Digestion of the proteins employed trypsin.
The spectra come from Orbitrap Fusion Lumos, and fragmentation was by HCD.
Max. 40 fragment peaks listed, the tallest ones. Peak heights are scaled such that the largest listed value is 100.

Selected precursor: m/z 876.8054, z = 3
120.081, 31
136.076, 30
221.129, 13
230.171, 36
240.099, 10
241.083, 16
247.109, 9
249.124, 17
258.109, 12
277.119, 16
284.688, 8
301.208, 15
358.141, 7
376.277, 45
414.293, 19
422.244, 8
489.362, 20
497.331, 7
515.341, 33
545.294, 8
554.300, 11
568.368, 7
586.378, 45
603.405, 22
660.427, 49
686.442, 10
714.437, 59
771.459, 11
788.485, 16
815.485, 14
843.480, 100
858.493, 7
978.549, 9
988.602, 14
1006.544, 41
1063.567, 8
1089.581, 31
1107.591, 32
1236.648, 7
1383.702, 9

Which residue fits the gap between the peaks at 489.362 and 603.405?
A residue mass of 114.043, that of asparagine (N), matches the observed gap of 114.043.

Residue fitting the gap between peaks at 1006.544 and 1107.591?
Gap 101.047: threonine (T), residue mass 101.048.

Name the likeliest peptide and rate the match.
* (+229.16)-ALTAQEYTFEEQLSQGNLK(+229.16) [almost certain]

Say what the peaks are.
120.081 Imm-F | 136.076 Imm-Y | 221.129 TF-CO internal | 230.171 whole tag | 240.099 QE-H2O internal | 249.124 TF internal | 258.109 QE internal | 277.119 FE internal | 301.208 b1 | 376.277 y1 | 414.293 b2 | 489.362 y2 | 497.331 b3-H2O | 515.341 b3 | 568.368 b4-H2O | 586.378 b4 | 603.405 y3 | 660.427 y4 | 686.442 a5 | 714.437 b5 | 771.459 y5-NH3 | 788.485 y5 | 815.485 a6 | 843.480 b6 | 858.493 y6-NH3 | 978.549 a7 | 988.602 y7 | 1006.544 b7 | 1089.581 b8-H2O | 1107.591 b8 | 1236.648 b9-H2O | 1383.702 b10

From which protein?
NH(3)-dependent NAD(+) synthetase (nadE, B8FWX5), residues 102 to 120.

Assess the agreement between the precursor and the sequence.
The theoretical m/z is 876.8022, which gives an error of +3.6 ppm.

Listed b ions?
b1, b2, b3, b4, b5, b6, b7, b8 and b10.

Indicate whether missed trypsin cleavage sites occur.
No site was missed.